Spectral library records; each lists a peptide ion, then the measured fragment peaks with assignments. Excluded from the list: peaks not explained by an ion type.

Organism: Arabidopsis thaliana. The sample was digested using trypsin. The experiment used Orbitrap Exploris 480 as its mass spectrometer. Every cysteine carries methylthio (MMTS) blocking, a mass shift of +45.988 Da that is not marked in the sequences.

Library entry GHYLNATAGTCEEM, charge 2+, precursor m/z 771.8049
104.05; 3311 imm. M / 110.07; 6961 imm. H / 136.08; 5727 imm. Y /
150.06; 10000 y1 / 195.09; 4624 b2 / 358.15; 7782 b3 /
405.70; 2490 b8-H2O^2 / 408.09; 2315 int CEE / 471.24; 2680 b4 /
585.28; 5563 b5 / 656.32; 7448 b6 / 757.37; 7317 b7 /
828.41; 8104 b8
Match probability: 0.99

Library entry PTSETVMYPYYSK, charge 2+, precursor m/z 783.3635
136.08; 1758 imm. Y / 181.10; 876 b2-H2O / 189.09; 282 int TS /
199.11; 2642 b2 / 234.14; 1613 y2 / 261.12; 973 int YP /
300.12; 593 int TSE-H2O / 318.13; 481 int TSE / 424.19; 1075 int YPY /
498.22; 1633 b5-H2O / 511.22; 681 int PYYS / 516.23; 1089 b5 /
597.28; 1120 b6-H2O / 615.30; 982 b6 / 639.31; 610 y5-H2O /
657.32; 10000 y5 / 820.39; 3967 y6 / 909.40; 783 b8 /
951.43; 4519 y7 / 1050.49; 2791 y8 / 1151.54; 3337 y9 /
1280.59; 1187 y10 / 1349.62; 501 y11-H2O / 1367.62; 4434 y11 /
1468.66; 2256 y12
Match probability: 0.99